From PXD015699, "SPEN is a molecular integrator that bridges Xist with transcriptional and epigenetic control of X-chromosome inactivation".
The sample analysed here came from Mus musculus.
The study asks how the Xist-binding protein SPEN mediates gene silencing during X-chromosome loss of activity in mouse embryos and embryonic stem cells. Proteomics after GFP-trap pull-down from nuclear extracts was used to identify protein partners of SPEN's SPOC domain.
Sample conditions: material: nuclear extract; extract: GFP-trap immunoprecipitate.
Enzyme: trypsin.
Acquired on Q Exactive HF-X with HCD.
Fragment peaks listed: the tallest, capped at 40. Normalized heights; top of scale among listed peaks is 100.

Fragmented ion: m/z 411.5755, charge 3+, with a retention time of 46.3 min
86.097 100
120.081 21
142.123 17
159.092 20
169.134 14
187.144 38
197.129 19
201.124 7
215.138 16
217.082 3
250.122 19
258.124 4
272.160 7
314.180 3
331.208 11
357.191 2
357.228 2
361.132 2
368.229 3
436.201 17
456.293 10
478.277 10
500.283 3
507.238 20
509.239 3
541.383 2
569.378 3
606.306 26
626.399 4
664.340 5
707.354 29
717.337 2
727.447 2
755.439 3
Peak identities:
331.21,y3+
478.28,y4+
664.34,y6+
357.23,b3+
456.29,b4+
569.38,b5+
626.40,b6+
755.44,b7+
314.18,y3-NH3+
541.38,a5+
727.45,a7+
86.10,imm L/I
120.08,imm F
Top candidate: TRVVLGEFGVR
Estimated probability: 0.99
Modifications: none
Formula: C55H93N17O15
Monoisotopic mass: 1231.7037 Da
Precursor mass error: +0.8 ppm
Intensity explained: 39%
Bond coverage: 6 of 10
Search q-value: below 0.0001
Protein: DNA-directed RNA polymerases I and III subunit RPAC1 (Polr1c, P52432)
Residues: 12-22
Species: Mus musculus
Observed mass: 1231.705 Da
Probably mixed in: ITVAWCK (2+, m/z 410.72): b2+ 215.14, y2+ 250.12, y3+ 436.20, y4+ 507.24, y5+ 606.31, y6+ 707.35